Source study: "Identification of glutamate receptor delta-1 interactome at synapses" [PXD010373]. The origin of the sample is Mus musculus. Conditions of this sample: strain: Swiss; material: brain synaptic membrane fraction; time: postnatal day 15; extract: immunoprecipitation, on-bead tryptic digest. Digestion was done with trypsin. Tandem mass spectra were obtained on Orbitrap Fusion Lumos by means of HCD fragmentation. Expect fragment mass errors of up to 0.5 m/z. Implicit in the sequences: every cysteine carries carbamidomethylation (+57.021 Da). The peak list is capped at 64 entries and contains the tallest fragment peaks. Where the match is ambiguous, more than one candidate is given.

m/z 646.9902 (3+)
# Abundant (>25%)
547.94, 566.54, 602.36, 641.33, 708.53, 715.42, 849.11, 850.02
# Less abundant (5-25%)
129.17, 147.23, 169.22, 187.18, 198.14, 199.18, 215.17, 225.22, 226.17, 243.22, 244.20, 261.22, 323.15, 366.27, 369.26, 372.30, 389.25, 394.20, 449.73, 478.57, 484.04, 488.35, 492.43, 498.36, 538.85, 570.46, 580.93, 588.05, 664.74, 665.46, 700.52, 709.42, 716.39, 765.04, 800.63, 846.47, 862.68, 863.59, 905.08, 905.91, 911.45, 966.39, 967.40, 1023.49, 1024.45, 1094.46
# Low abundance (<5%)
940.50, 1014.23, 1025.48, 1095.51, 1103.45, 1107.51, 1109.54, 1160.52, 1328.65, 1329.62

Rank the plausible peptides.
QNPALSPAHGGAGPTFNFR, 0.99

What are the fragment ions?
[(215.17, "a2"), (225.22, "b2-H2O"), (226.17, "b2-NH3"), (243.22, "b2"), (323.15, "b3-NH3"), (394.20, "b4-NH3"), (449.73, "b9-H2O 2+"), (484.04, "y9 2+"), (566.54, "y17 3+"), (580.93, "y11 2+"), (641.33, "precursor-H2O 3+"), (664.74, "y13 2+"), (708.53, "b7 or y14 2+"), (765.04, "y15 2+"), (800.63, "y16 2+ or b17-H2O 2+"), (849.11, "y17 2+"), (966.39, "y9"), (967.40, "y9 M+1"), (1023.49, "y10"), (1024.45, "y10 M+1"), (1160.52, "y11"), (1328.65, "y13"), (1329.62, "y13 M+1")]

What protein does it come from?
Storkhead-box protein 2 (Stox2, Q499E5), residues 881 to 899.

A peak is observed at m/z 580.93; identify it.
At m/z 580.93: y11 2+, corresponding to the last 11 residues (HGGAGPTFNFR), charge 2+.

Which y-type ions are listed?
y9, y10, y11, y13, y15 and y17.